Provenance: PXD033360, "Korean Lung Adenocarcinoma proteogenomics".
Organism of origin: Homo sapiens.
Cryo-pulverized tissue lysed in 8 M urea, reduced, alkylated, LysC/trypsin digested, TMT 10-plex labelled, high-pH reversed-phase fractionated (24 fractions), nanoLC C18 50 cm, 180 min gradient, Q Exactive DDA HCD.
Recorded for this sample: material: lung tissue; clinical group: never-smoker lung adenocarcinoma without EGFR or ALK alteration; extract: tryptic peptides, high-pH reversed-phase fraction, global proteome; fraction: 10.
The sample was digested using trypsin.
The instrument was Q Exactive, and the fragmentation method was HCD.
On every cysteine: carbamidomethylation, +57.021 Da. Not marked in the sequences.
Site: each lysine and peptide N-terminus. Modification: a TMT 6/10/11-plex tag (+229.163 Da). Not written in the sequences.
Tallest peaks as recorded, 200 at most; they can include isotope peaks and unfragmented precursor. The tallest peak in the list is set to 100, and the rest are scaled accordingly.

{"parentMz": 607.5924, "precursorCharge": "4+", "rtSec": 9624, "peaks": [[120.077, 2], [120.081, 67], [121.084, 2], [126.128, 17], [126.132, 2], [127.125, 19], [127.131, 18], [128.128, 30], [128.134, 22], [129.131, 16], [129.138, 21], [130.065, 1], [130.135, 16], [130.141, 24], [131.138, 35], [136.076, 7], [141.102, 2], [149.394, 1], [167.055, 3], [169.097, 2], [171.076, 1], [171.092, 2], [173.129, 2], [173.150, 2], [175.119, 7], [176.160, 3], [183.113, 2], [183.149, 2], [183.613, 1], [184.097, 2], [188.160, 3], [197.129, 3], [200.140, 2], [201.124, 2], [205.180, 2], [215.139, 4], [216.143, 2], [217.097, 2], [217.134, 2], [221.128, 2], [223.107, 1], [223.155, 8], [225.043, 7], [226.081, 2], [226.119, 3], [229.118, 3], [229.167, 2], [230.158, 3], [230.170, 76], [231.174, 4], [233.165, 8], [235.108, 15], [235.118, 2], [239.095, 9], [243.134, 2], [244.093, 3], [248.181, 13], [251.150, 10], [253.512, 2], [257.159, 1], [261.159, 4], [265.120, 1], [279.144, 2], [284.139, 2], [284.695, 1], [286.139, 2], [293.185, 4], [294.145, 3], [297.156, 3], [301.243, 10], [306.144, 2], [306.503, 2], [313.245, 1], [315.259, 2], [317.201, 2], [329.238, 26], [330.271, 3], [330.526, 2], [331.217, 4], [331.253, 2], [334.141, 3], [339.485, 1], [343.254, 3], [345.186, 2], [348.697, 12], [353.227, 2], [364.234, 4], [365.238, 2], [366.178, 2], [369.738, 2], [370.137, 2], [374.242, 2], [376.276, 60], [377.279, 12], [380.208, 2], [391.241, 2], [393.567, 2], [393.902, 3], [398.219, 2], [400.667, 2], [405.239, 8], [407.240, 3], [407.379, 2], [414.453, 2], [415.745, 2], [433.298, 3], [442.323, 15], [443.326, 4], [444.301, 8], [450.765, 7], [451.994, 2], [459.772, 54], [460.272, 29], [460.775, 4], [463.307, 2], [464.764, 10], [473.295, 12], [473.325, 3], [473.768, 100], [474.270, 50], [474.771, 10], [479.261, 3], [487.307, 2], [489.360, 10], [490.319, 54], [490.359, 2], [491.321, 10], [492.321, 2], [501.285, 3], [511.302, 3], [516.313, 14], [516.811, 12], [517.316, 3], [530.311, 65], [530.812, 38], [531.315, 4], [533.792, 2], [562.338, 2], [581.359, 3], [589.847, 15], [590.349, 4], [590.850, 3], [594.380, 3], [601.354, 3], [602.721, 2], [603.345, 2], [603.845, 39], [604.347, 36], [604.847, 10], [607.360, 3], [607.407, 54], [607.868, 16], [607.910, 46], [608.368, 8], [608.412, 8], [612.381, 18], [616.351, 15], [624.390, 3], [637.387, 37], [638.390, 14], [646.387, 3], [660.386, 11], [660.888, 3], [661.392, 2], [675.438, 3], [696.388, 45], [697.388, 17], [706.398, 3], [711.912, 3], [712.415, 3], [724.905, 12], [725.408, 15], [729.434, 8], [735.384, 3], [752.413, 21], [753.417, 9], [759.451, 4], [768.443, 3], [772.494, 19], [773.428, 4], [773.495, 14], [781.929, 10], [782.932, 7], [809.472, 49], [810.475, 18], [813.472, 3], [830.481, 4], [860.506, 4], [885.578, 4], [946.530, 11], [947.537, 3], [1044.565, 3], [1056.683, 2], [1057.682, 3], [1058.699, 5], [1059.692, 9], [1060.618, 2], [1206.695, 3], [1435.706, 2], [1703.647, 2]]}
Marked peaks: 120.081: immonium F, 121.084: immonium F isotope, 126.128: tag reporter, 126.132: tag reporter, 127.125: tag reporter, 127.131: tag reporter, 128.128: tag reporter, 128.134: tag reporter, 129.131: tag reporter, 129.138: tag reporter, 130.135: tag reporter, 130.141: tag reporter, 131.138: tag reporter, 201.124: int DL-CO, 215.139: int IE-CO, 223.155: int IH-CO, 226.081: int EN-H2O, 229.118: int DL, 230.170: whole tag, 231.174: whole tag isotope, 233.165: int LF-CO, 243.134: int IE, 244.093: int EN, 251.150: int IH, 261.159: int LF, 331.217: b1, 348.697: b4^2+, 364.234: int LHL, 365.238: int LHL isotope, 366.178: int IHD, 374.242: int LFI, 376.276: y1, 377.279: y1 isotope, 398.219: int HLF, 405.239: b5^2+, 444.301: b2, 464.764: b6-H2O^2+, 473.295: y2-NH3, 473.768: b6^2+, 474.270: b6^2+ isotope, 474.771: b6^2+ 2nd isotope, 479.261: int IHDL, 490.319: y2, 491.321: y2 isotope, 492.321: y2 2nd isotope, 511.302: int LHLF, 530.311: b7^2+, 530.812: b7^2+ isotope, 531.315: b7^2+ 2nd isotope, 581.359: b3, 603.845: b8^2+, 604.347: b8^2+ isotope, 604.847: b8^2+ 2nd isotope, 637.387: y3, 638.390: y3 isotope, 660.386: b9^2+, 660.888: b9^2+ isotope, 661.392: b9^2+ 2nd isotope, 696.388: b4, 697.388: b4 isotope, 724.905: b10^2+, 725.408: b10^2+ isotope, 735.384: y4-NH3, 752.413: y4, 753.417: y4 isotope, 781.929: b11^2+, 809.472: b5, 810.475: b5 isotope, 946.530: b6, 947.537: b6 isotope
Top candidate: TIHDLHLFIENIDFNK
ID confidence: 99%
Runners-up: -
Modifications: only the fixed ones
Formula: C107[13C]8H177N25[15N]2O30
Calculated monoisotopic mass: 2426.3364 Da
Share of listed intensity explained: 64%
Bond coverage: 15 of 15
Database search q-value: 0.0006
From protein: Apolipoprotein B-100 (APOB, P04114)
Location: 2225-2240
Precursor neutral mass: 2426.340 Da
Residues the ladder does not order: none